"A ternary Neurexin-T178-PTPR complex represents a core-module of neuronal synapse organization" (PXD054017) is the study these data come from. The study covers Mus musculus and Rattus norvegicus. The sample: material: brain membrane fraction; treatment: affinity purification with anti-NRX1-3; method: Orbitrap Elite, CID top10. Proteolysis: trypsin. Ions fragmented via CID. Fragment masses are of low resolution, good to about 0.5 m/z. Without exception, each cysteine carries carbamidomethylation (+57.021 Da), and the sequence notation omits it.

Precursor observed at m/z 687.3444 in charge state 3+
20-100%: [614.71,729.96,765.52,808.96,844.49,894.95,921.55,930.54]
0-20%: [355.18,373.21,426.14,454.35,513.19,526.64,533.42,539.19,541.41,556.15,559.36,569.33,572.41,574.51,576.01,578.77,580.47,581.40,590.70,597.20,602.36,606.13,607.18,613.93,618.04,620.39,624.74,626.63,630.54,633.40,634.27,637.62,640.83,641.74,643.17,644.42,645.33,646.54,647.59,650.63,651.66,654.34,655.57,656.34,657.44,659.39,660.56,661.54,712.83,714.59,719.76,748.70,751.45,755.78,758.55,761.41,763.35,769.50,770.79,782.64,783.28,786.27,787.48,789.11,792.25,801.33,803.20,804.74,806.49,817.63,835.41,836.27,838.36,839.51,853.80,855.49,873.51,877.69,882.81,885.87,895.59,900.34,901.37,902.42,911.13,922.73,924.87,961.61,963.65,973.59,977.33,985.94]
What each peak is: 787.48 y6, 902.42 y7, 973.59 y8, 729.96 y13++, 765.52 y14++, 808.96 y15++, 844.49 y16++, 894.95 y17++, 930.54 y18++, 373.21 b4, 786.27 b9, 657.44 y5-NH3, 921.55 y18-H2O++, 614.71 y18-H2O+++, 637.62 b14++ or y11++
Possible sequences:
1. AEATASALADADADLEERLK - 0.99
PTMs: none; Elemental formula: C85H142N24O35; Theoretical neutral mass: 2059.0069 Da; Precursor error: +2.1 ppm; Explained intensity: 48%; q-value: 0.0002; Precursor neutral mass: 2059.011 Da; Stretches of unproven order: A1-E2, L8-A9, D10-D12, L15-K20